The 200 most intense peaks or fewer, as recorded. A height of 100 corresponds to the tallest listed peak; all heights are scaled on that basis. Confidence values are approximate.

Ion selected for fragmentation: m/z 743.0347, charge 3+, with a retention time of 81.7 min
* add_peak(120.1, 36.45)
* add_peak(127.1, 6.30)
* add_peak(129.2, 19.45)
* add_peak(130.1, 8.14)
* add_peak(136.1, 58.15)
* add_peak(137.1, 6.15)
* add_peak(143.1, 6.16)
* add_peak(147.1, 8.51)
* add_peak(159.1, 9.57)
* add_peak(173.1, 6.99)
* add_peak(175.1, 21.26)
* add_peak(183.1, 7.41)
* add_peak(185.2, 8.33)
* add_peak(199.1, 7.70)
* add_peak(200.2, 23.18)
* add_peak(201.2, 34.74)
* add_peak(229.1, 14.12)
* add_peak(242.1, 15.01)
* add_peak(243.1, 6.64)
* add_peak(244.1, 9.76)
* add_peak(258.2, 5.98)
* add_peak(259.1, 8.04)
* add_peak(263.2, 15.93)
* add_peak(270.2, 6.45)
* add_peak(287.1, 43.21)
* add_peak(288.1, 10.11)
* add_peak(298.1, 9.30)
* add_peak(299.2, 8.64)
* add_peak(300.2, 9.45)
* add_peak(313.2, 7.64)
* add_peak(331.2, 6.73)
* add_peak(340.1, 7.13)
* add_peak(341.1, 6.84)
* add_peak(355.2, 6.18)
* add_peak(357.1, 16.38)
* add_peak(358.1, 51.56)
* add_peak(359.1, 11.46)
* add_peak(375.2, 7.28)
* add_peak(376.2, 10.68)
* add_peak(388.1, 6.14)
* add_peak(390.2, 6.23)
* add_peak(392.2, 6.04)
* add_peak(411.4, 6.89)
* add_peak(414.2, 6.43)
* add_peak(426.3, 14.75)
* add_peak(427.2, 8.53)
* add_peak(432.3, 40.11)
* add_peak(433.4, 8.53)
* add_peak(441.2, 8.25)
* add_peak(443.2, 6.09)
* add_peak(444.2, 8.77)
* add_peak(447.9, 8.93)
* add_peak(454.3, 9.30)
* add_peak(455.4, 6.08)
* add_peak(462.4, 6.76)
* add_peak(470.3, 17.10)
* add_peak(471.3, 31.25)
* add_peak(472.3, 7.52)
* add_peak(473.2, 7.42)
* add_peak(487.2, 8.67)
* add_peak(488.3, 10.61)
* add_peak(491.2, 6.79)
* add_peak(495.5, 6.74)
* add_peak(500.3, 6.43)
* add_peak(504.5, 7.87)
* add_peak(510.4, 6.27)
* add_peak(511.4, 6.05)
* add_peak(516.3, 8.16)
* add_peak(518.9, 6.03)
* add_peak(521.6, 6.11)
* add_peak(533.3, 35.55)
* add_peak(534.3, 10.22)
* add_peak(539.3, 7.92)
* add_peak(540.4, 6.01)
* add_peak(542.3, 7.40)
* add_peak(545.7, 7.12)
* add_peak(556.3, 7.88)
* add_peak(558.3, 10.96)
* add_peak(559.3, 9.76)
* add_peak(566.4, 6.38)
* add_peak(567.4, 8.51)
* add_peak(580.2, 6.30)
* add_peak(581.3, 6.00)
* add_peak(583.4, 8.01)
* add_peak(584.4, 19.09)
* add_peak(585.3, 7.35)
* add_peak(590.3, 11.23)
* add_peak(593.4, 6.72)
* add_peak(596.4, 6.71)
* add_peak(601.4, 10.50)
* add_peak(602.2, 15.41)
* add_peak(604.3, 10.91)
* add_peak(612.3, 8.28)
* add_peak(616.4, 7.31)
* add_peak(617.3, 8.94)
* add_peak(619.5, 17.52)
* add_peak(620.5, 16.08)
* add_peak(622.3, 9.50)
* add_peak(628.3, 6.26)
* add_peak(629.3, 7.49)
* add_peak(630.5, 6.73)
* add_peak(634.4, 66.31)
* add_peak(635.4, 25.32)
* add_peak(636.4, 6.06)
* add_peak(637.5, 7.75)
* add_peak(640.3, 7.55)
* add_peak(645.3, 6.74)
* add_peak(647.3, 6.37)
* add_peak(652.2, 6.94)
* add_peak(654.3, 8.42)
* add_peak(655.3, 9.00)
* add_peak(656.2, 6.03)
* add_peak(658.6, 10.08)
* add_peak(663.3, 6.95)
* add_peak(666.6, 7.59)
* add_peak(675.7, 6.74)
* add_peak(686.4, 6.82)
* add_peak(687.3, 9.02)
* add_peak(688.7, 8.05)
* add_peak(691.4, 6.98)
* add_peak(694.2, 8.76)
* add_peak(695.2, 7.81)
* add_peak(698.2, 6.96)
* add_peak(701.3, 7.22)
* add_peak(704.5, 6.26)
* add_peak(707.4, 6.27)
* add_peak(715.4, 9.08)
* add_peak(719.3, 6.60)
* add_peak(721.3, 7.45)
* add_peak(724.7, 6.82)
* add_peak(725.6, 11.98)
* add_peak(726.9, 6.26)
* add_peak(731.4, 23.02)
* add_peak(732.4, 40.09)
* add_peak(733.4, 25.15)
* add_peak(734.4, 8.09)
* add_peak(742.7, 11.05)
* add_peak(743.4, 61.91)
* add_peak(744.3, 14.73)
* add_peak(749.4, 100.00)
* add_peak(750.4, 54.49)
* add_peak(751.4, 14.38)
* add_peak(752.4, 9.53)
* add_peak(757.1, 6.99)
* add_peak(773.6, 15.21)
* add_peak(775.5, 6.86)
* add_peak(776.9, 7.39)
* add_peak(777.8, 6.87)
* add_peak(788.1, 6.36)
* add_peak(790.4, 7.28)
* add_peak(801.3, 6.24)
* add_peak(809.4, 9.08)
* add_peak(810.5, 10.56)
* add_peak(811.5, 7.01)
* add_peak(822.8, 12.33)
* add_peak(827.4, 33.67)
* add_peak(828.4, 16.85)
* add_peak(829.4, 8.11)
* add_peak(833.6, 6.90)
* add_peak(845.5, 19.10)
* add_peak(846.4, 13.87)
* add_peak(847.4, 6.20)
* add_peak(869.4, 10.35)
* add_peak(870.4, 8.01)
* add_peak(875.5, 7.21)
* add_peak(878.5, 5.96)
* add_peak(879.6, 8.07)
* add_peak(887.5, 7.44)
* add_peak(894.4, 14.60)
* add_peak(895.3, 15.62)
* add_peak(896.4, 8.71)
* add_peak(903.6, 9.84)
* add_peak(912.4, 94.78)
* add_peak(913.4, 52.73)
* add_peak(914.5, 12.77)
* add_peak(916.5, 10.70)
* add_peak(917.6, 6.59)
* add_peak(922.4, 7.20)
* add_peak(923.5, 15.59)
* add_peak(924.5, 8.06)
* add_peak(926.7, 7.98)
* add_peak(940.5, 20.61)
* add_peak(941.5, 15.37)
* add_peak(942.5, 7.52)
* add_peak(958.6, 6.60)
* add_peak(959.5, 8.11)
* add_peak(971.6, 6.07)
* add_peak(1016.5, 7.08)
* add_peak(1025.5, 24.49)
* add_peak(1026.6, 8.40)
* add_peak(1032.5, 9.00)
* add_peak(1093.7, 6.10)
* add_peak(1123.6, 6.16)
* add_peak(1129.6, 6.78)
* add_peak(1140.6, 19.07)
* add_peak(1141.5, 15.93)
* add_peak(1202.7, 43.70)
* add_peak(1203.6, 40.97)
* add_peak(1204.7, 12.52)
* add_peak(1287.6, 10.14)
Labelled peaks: 120.1 (Imm-F), 136.1 (Imm-Y), 173.1 (b(1)), 175.1 (y(1)), 259.1 (a(2)), 287.1 (b(2)), 340.1 (b(3)-H2O), 358.1 (b(3)), 359.1 (b(3) 13C), 432.3 (y(4)), 433.4 (y(4) 13C), 471.3 (b(4)), 472.3 (b(4) 13C), 516.3 (y(5)-NH3), 533.3 (y(5)), 534.3 (y(5) 13C), 584.4 (b(5)), 585.3 (b(5) 13C), 617.3 (y(6)-NH3), 634.4 (y(6)), 635.4 (y(6) 13C), 658.6 (b(11)++), 749.4 (y(7)), 750.4 (y(7) 13C), 827.4 (b(7)), 828.4 (b(7) 13C), 894.4 (y(8)-H2O), 912.4 (y(8)), 913.4 (y(8) 13C), 923.5 (b(8)-NH3), 924.5 (b(8)-NH3 13C), 940.5 (b(8)), 941.5 (b(8) 13C), 1025.5 (y(9)), 1026.6 (y(9) 13C), 1140.6 (y(10)), 1141.5 (y(10) 13C), 1202.7 (b(10)), 1203.6 (b(10) 13C), 1287.6 (y(11))
Possible sequences:
  [+57.0215]-DNALLKDIFDLYDTTGAER (0.65)
  D[+57.0215]NALLKDIFDLYDTTGAER (0.10)

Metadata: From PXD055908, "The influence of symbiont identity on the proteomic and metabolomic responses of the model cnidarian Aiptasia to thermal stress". Organism of origin: Exaiptasia diaphana. Experimental condition: material: host tissue fraction (symbionts removed). The protease here was trypsin. The fragmentation method was HCD, and the measurements were made on Orbitrap Fusion Lumos. Fragments were measured at unit resolution, so match them within 0.5 m/z.